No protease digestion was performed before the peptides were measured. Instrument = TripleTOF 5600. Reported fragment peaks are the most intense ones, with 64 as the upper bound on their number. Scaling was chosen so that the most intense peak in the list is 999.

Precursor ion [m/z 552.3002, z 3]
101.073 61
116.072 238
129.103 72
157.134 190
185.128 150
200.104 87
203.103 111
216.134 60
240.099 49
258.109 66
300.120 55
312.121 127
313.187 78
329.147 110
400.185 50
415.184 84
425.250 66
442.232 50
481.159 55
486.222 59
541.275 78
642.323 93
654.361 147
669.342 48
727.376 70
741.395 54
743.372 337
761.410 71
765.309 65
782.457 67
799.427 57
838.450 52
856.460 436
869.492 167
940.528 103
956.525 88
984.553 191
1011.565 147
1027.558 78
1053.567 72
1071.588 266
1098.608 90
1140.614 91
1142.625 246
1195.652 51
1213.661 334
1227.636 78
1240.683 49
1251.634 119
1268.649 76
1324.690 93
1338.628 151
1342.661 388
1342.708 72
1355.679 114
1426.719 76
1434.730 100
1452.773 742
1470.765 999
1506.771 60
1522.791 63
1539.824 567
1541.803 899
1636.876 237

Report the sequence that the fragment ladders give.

The precursor ion at m/z 552.3002 carries charge 3+, so its neutral mass is 1653.879 Da.

y series, C-terminal residue first, counted from water plus a proton (19.018):
y1 116.072: +97.054 = P
y2 203.103: +87.031 = S
y4 415.184: +212.081 = a gap that fits D + P (order open)
y5 486.222: +71.038 = A
y6 642.323: +156.101 = R
y7 743.372: +101.049 = T
y8 856.460: +113.088 = L/I
y9 984.553: +128.093 = K
y10 1071.588: +87.035 = S
y11 1142.625: +71.037 = A
y12 1213.661: +71.036 = A
y13 1342.708: +129.047 = E
y14 1470.765: +128.057 = Q
y15 1541.803: +71.038 = A
Subtract the last y ion from the whole peptide (MH+): 113.08 = L/I

Reading from the N-terminal end, the b series starts at a proton (1.007):
b2 185.128: +184.121 = a gap that fits A + L/I (order open)
b3 313.187: +128.059 = Q
b4 442.232: +129.045 = E
b ion 799.427: +357.195 = a gap (residues unknown)
b ion 1452.773: +653.346 = a gap (residues unknown)
b ion 1539.824: +87.051 = S
What is left from the last b ion to MH+ less water: 97.05 = P

Reading, N- to C-terminus: LAQEAASKLTRA<212.081>SP (unresolved stretches are given as masses). Each L may be isoleucine.

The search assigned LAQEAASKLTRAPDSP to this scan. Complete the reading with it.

Gap 212.081 -> PD (212.080)
Total: 1653.869 Da calculated, 1653.879 Da from the precursor.

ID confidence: very high
Labelled peaks: Imm-Q = 101.073; y1 = 116.072; a2 = 157.134; b2 = 185.128; internal-AQ = 200.104; y2 = 203.103; internal-SK = 216.134; internal-QE-H2O = 240.099; internal-QE = 258.109; y3-H2O = 300.120; b3 = 313.187; internal-AQE = 329.147; internal-AQEA = 400.185; y4 = 415.184; b4 = 442.232; y5 = 486.222; y6 = 642.323; y14-NH3²⁺ = 727.376; y7 = 743.372; b15-H2O²⁺ = 761.410; b8 = 799.427; y8-H2O = 838.450; y8 = 856.460; y9 = 984.553; y10-H2O = 1053.567; y10 = 1071.588; y11 = 1142.625; y12-H2O = 1195.652; y12 = 1213.661; y13-H2O = 1324.690; y13 = 1342.708; b14 = 1452.773; y14 = 1470.765; b15-NH3 = 1522.791; b15 = 1539.824; y15 = 1541.803